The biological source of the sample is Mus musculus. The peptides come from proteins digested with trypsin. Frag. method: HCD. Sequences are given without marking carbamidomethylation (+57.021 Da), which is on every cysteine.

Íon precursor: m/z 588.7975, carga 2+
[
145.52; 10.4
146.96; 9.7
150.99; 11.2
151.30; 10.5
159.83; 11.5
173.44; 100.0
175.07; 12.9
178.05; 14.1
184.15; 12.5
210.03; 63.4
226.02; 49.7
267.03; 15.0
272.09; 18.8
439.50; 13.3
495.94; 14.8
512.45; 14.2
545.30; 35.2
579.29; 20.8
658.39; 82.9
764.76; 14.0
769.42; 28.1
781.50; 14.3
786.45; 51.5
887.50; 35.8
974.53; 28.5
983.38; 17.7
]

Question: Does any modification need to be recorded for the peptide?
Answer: No, none.

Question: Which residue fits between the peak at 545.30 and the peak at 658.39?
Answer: Observed 113.09, residue mass 113.08, matched to leucine or isoleucine (L/I).

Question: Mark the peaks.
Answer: 545.30 y4 | 658.39 y5 | 786.45 y6 | 887.50 y7 | 974.53 y8 | 769.42 y6-NH3 | 272.09 b3-H2O | 175.07 a2

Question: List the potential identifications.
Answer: DSSTQIEQLR
Probability correct: 0.99
Other candidates: nothing close